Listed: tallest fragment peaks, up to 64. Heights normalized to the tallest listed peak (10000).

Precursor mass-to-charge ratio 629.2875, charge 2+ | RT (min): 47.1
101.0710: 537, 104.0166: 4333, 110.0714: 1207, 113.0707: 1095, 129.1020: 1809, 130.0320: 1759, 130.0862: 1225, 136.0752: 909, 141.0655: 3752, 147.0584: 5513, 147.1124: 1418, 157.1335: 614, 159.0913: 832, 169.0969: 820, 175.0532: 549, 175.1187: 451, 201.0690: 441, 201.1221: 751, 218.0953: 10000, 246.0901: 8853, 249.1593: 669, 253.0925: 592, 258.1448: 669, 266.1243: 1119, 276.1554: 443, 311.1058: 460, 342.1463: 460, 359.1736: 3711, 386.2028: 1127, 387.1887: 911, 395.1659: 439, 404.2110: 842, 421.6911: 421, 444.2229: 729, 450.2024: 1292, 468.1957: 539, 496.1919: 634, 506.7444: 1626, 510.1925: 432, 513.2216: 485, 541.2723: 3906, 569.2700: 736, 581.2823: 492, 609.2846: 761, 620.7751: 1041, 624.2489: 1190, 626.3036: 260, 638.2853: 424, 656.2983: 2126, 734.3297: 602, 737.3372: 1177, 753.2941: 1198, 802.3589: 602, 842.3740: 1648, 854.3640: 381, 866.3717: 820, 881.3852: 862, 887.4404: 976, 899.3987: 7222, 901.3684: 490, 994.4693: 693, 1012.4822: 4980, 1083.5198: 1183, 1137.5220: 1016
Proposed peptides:
1. C(pam)ALGWDHQEK [0.90]
Mods: propionamide on C1
Chemical formula: C54H80N16O17S
Theoretical neutral mass: 1256.5608 Da
Mass error: -0.3 ppm
Bond coverage: 9 of 9
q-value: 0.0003
Source protein: Src substrate cortactin (Cttn, Q60598)
Residues: 246-255
Species: Mus musculus
Observed mass: 1256.560 Da
Order taken from the database: none
Annotation: 101.0710 -> imm. Q, 110.0714 -> imm. H, 129.1020 -> y(1)-H2O, 130.0862 -> y(1)-NH3, 147.0584 -> a(1), 147.1124 -> y(1), 159.0913 -> imm. W, 218.0953 -> a(2), 246.0901 -> b(2), 253.0925 -> int DH, 258.1448 -> y(2)-H2O, 266.1243 -> int HQ, 276.1554 -> y(2), 359.1736 -> b(3), 386.2028 -> y(3)-H2O, 387.1887 -> y(3)-NH3, 395.1659 -> int HQE, 404.2110 -> y(3), 421.6911 -> y(6) 2+, 450.2024 -> y(7) 2+, 496.1919 -> int GWDH, 506.7444 -> y(8) 2+, 510.1925 -> int DHQE, 541.2723 -> y(4), 620.7751 -> precursor-NH3 2+, 638.2853 -> y(5)-H2O, 656.2983 -> y(5), 842.3740 -> y(6), 854.3640 -> b(7), 881.3852 -> y(7)-H2O, 899.3987 -> y(7), 994.4693 -> y(8)-H2O, 1012.4822 -> y(8), 1083.5198 -> y(9)

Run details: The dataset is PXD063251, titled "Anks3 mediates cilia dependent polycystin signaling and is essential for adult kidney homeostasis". Source organism: Mus musculus. Experimental condition: strain: Pkd1 flox/flox; Pax8rtTA; TetOCre; material: primary kidney cell culture; extract: anti-Anks3 immunoprecipitate, 75 kDa gel band. The enzyme used for digestion was trypsin. Acquisition was done on Q Exactive Plus.